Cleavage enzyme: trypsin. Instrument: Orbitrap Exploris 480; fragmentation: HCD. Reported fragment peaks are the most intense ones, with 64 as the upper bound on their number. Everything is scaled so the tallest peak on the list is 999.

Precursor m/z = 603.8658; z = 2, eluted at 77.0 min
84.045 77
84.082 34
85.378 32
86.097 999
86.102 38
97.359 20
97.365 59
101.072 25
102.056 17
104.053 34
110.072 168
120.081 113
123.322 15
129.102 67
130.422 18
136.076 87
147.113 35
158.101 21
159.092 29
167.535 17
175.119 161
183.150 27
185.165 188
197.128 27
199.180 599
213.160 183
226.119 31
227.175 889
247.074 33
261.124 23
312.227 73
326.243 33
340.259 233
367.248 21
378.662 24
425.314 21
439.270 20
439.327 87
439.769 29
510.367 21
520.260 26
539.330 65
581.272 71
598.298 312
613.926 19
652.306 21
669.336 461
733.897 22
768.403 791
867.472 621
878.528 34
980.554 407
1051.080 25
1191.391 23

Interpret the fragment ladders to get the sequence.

Neutral precursor mass: 1205.717 Da, from m/z 603.8658 at charge 2+.

y series, C-terminal end first, starting from the mass of water plus a proton (19.018):
y1 175.119: +156.101 = R
y? 598.298: +423.179 = a gap, left open
y? 669.336: +71.038 = A
y? 768.403: +99.067 = V
y? 867.472: +99.069 = V
y? 980.554: +113.082 = L/I
MH+ minus the last y ion: 226.17 = a gap consistent with L/I + L/I

The b ladder begins at 1.007 (a proton) and is read from the N-terminus:
b2 227.175: +226.168 = a gap consistent with L/I + L/I
b3 340.259: +113.084 = L/I
b4 439.327: +99.068 = V

What the steps support is [226.168 Da]LVVA[423.179 Da]R; they leave the rest open. L is written for L/I.

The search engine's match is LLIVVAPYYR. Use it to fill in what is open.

Gap 226.168 -> LL (226.168)
Gap 423.179 -> PYY (423.179)
Total: 1205.717 Da calculated, 1205.717 Da from the precursor.

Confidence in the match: 0.99
Ion assignments:
86.097: imm(L/I)
136.076: imm(Y)
175.119: y1
185.165: internal IV-CO
199.180: a2
213.160: internal IV
227.175: b2
261.124: internal PY
312.227: internal IVV
326.243: internal LIV
340.259: b3
425.314: internal LIVV
439.327: b4
581.272: y4-NH3
598.298: y4
652.306: y5-NH3
669.336: y5
768.403: y6
867.472: y7
980.554: y8